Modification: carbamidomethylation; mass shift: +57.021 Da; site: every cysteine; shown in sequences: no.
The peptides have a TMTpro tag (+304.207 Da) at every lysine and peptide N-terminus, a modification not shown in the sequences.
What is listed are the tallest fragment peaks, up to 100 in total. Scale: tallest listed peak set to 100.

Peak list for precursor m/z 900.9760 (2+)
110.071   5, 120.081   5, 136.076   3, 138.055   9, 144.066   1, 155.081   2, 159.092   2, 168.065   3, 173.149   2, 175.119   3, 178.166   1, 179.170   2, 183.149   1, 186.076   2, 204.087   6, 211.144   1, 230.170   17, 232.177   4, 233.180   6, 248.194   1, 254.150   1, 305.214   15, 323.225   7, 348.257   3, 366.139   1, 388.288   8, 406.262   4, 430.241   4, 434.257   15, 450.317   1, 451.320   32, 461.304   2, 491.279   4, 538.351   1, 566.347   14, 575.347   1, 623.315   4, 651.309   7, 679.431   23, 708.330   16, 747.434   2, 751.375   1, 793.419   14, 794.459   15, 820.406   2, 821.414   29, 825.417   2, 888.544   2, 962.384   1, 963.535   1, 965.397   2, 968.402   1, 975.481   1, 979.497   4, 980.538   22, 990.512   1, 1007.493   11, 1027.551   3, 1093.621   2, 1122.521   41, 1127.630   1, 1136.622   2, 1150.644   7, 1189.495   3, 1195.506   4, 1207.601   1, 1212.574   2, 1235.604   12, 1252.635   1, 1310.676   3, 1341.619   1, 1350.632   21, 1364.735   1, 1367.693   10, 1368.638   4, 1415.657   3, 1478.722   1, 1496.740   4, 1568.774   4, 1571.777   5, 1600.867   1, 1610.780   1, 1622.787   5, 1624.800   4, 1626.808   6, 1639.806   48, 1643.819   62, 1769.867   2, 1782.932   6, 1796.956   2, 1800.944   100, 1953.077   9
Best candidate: EGCGIWDIDK (prob. 99%)
Intensity explained: 58% | Source protein: Spectrin, beta, non-erythrocytic 4 (Sptbn4, A0A0G2K677) | Location: 441-450 | Taxon: Rattus norvegicus
Matched peaks: {"159.092": "Imm-W", "305.214": "intact tag", "406.262": "a1", "434.257": "b1", "451.320": "y1", "491.279": "b2", "566.347": "y2", "623.315": "a3", "651.309": "b3", "679.431": "y3", "708.330": "b4", "793.419": "a5", "794.459": "y4", "821.414": "b5", "979.497": "a6", "980.538": "y5", "1007.493": "b6", "1093.621": "y6", "1122.521": "b7", "1150.644": "y7", "1235.604": "b8", "1310.676": "y8", "1350.632": "b9", "1367.693": "y9", "1800.944": "parent"}

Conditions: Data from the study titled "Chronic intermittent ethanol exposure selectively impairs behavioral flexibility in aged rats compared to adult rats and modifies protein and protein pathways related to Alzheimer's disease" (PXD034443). In terms of species, the sample is from Rattus norvegicus. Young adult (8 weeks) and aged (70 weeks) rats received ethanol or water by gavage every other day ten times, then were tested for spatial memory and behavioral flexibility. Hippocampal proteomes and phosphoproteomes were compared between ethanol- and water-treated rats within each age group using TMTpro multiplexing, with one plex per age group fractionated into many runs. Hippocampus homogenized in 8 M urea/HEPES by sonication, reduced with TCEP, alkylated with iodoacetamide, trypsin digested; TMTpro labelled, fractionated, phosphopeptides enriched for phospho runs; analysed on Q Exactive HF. Experimental condition: material: hippocampus; time: young adult (8 weeks old at start); tmt mix: ethanol gavage and water gavage rats; fraction: 22. The digestion used trypsin. The instrument used was Q Exactive HF.